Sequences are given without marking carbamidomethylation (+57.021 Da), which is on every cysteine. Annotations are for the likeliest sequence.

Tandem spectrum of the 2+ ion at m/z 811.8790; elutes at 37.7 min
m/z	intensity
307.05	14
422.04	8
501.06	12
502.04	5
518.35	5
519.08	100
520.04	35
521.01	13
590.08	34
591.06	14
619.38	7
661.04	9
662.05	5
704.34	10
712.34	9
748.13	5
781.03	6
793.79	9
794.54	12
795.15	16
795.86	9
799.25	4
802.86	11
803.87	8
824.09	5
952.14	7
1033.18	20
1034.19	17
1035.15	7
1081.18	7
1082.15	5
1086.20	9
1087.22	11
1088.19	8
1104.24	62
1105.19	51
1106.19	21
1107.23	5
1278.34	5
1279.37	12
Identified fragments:
| m/z | ion |
|---|---|
| 307.05 | y2 |
| 422.04 | y3 |
| 501.06 | y4-H2O |
| 519.08 | y4 |
| 520.04 | y4 isotope |
| 590.08 | y5 |
| 591.06 | y5 isotope |
| 661.04 | y6 |
| 712.34 | y13++ |
| 781.03 | b8-H2O |
| 799.25 | b8 |
| 802.86 | parent-H2O++ |
| 824.09 | y7 |
| 952.14 | y8 |
| 1033.18 | b10 |
| 1081.18 | y9 |
| 1082.15 | y9 isotope |
| 1086.20 | b11-H2O |
| 1087.22 | b11-NH3 |
| 1088.19 | b11-NH3 isotope |
| 1104.24 | b11 |
| 1105.19 | b11 isotope |
Best candidate: AQASALEQYAAPN[+0.9840]CK - 0.85; or another sequence or form - 0.15
PTMs: deamidation on N13
Calculated monoisotopic mass: 1621.7406 Da
Bonds covered: 9 of 14
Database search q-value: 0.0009
Neutral mass: 1621.743 Da
Order not shown by the fragments: A1-Q2, A3-L6, C14-K15

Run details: Proteolysis: trypsin. Acquired with CID fragmentation. Expect fragment mass errors of up to 0.5 m/z.